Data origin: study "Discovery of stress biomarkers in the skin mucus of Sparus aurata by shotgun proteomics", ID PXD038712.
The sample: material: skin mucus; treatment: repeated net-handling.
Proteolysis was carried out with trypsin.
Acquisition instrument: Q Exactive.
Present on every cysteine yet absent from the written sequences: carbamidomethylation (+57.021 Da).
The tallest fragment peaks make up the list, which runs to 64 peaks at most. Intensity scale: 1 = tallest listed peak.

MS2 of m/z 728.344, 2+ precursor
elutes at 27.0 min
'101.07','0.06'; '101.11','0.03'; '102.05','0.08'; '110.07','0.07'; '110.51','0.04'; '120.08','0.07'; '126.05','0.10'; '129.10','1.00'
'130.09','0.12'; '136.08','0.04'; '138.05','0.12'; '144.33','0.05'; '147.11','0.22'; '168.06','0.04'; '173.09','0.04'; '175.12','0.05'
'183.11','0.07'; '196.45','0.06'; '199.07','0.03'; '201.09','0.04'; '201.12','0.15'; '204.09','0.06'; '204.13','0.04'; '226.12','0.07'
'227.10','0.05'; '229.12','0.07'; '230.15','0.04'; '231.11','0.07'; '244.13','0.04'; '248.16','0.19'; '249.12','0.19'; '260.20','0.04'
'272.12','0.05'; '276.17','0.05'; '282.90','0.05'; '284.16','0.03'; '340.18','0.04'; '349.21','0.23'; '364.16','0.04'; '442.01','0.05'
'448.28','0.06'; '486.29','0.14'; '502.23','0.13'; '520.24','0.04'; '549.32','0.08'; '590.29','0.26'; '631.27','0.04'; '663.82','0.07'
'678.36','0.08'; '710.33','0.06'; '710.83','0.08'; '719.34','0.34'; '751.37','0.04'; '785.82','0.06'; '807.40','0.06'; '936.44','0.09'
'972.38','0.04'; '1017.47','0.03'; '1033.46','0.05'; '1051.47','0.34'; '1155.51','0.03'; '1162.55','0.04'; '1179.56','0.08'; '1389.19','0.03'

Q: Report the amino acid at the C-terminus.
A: K, lysine.

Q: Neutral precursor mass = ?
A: The m/z less the proton mass (1.00728), all multiplied by 2, is 1454.673 Da.

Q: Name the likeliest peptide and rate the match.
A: EFKDEEETVTTK (prob. 0.99)

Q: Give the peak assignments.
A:
| m/z | ion |
|---|---|
| 101.11 | K immonium |
| 102.05 | a1 |
| 120.08 | F immonium |
| 129.10 | y1-18 |
| 130.09 | y1-17 |
| 147.11 | y1 |
| 183.11 | internal TV-18 |
| 201.12 | internal TV |
| 230.15 | y2-18 |
| 244.13 | internal KD |
| 248.16 | y2 |
| 249.12 | a2 |
| 276.17 | internal FK |
| 349.21 | y3 |
| 448.28 | y4 |
| 502.23 | b4-18 |
| 520.24 | b4 |
| 549.32 | y5 |
| 590.29 | y10^2 |
| 631.27 | b5-18 |
| 663.82 | y11^2 |
| 678.36 | y6 |
| 719.34 | prec-18^2 |
| 807.40 | y7 |
| 936.44 | y8 |
| 1033.46 | y9-18 |
| 1051.47 | y9 |
| 1162.55 | y10-17 |
| 1179.56 | y10 |

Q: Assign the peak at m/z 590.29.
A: The peak at m/z 590.29 is the ion y10^2, which here means the last 10 residues (KDEEETVTTK), charge 2+.

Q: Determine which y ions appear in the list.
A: y1, y2, y3, y4, y5, y6, y7, y8, y9, y10 and y11.

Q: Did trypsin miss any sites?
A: 1 found, after K3.